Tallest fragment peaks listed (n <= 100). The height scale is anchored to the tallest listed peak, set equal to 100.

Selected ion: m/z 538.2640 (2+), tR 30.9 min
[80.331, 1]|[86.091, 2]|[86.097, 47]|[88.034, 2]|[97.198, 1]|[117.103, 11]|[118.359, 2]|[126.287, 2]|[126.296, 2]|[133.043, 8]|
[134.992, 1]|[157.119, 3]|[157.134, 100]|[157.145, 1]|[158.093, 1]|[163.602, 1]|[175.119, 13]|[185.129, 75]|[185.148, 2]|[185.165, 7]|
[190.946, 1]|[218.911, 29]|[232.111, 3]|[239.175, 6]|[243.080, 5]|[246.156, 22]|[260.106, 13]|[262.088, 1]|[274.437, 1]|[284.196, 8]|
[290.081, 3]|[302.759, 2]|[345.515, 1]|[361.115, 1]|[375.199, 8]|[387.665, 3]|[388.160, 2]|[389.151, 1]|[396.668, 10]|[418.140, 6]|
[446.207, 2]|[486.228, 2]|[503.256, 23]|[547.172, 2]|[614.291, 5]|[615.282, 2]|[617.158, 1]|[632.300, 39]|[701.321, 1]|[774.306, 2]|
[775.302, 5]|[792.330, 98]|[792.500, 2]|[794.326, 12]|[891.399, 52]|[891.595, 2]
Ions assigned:
immonium L/I 86.097
immonium C(cam) 133.043
a2 157.134
y1-17 158.093
y1 175.119
b2 185.129
int(VC(+57.02)-28) 232.111
y2 246.156
int(VC(+57.02)) 260.106
b3 284.196
int(C(+57.02)E) 290.081
y3 375.199
y6-18^2 387.665
int(VC(+57.02)E) 389.151
y6^2 396.668
int(C(+57.02)EQ) 418.140
y7^2 446.207
y4-17 486.228
y4 503.256
y5-18 614.291
y5 632.300
y6-17 775.302
y6 792.330
y7 891.399
Shortlist:
1. ALVC(+57.02)EQEAR [confident, 99%]
Formula: C43H74N14O16S | Explained intensity: 83% | Neutral mass: 1074.513 Da

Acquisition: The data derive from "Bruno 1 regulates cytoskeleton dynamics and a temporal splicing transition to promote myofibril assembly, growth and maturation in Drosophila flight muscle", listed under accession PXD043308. The sample is from Drosophila melanogaster. Sample details: material: flight muscle. The peptides come from proteins digested with trypsin. Instrument = Q Exactive HF; fragmentation = HCD.